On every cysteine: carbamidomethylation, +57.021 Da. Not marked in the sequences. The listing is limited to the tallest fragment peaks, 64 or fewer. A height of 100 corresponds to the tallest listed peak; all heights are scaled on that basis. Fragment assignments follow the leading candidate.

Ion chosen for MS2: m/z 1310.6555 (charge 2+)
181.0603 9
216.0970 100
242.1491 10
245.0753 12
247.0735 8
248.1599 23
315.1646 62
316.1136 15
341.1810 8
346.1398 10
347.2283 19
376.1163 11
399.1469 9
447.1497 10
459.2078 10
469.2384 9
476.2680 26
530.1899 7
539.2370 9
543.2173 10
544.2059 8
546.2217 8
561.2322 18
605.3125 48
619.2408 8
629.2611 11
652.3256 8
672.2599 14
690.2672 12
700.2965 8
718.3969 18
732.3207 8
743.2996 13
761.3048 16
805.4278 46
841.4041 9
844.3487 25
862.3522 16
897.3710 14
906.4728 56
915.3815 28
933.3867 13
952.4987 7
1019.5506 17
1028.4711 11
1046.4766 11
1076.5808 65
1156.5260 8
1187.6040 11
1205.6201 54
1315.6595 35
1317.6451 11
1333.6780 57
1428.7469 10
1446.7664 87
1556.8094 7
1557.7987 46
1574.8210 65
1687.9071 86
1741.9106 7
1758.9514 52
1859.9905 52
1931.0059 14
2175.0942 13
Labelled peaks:
b(2) 216.0970
internal LQ 242.1491
internal DE 245.0753
internal MD 247.0735
y(2) 248.1599
b(3) 315.1646
internal DEA 316.1136
internal VMD 346.1398
y(3) 347.2283
internal MDE 376.1163
internal MDEA 447.1497
internal SIEE 459.2078
y(4) 476.2680
b(5)-H2O 543.2173
b(5)-NH3 544.2059
b(5) 561.2322
y(5) 605.3125
b(6)-H2O 672.2599
b(6) 690.2672
y(6) 718.3969
b(7)-H2O 743.2996
b(7) 761.3048
y(7) 805.4278
b(8)-H2O 844.3487
b(8) 862.3522
y(8) 906.4728
b(9)-H2O 915.3815
b(9) 933.3867
y(9) 1019.5506
b(10)-H2O 1028.4711
b(10) 1046.4766
y(10) 1076.5808
b(11)-H2O 1156.5260
y(11)-H2O 1187.6040
y(11) 1205.6201
y(12)-H2O 1315.6595
y(12) 1333.6780
y(13)-H2O 1428.7469
y(13) 1446.7664
y(14)-H2O 1556.8094
y(14)-NH3 1557.7987
y(14) 1574.8210
y(15) 1687.9071
y(16)-NH3 1741.9106
y(16) 1758.9514
y(17) 1859.9905
y(20) 2175.0942
First choice: SQVMDEATALQLQEGLTSIEEVTK (very strong)
Modified residues: none; Share of listed intensity explained: 90%; Cleavages seen: 21 of 23; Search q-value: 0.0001; From protein: Plectin (Plec, P30427); Position in protein: 4040-4063; Organism: Rattus norvegicus; Neutral mass: 2619.296 Da

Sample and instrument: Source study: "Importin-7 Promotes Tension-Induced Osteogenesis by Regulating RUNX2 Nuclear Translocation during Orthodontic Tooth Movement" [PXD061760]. The sample is from Rattus norvegicus. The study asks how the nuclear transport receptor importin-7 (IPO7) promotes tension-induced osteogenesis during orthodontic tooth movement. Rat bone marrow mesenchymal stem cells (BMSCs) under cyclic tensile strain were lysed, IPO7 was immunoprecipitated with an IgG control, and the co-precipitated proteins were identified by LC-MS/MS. Sample details: material: bone marrow mesenchymal stem cells (lysate); pull-down: IgG control; extract: immunoprecipitate. Digested with trypsin. The instrument in this experiment was Q Exactive. These are deconvoluted peaks, so an ion of higher charge, the precursor included, can appear at its 1+ m/z.